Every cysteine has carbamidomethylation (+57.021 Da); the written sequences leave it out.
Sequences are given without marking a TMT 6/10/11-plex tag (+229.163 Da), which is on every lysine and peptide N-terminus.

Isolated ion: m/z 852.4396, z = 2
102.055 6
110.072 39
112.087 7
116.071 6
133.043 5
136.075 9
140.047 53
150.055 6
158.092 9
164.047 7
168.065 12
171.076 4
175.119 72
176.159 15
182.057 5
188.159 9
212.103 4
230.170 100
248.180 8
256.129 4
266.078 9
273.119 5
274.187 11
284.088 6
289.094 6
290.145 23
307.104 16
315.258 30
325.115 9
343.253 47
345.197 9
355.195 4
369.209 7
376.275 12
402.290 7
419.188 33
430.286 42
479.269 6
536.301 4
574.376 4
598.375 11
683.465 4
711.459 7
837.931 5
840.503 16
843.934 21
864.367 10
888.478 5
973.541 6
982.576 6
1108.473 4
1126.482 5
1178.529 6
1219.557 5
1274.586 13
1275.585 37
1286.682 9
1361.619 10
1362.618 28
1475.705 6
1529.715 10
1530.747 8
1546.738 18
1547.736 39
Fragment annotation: y1 +R = 175.119 | y2 +D = 290.145 | y3 +E = 419.188 | y8 = 864.367 | y12 = 1274.586 | y13 +S = 1361.619 | b1 +L = 343.253 | b2 +S = 430.286 | b4 +PA = 598.375 | b5 +L = 711.459 | b6 +E = 840.503 | b8 +AA = 982.576 | y1-NH3 = 158.092 | y2-NH3 = 273.119 | a1 = 315.258 | a2 = 402.290 | a5 = 683.465 | int. SPA = 256.129 | E immonium = 102.055 | R-NH3 immonium = 112.087 | cleaved tag = 230.170
Best hit: LSPALEAATSDEDR
How sure: high, 99%
Modifications: only the fixed ones
Theoretical neutral mass: 1702.8576 Da
Intensity explained: 48%
Bonds covered: 9 of 13
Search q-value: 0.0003
Observed mass: 1702.865 Da
Residues the ladder does not order: P3-A4, T9-D11

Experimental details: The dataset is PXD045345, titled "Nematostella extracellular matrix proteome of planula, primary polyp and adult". Species: Nematostella vectensis. Conditions of this sample: material: decellularized mesoglea (extracellular matrix). The digest was prepared with trypsin. Acquired on Q Exactive.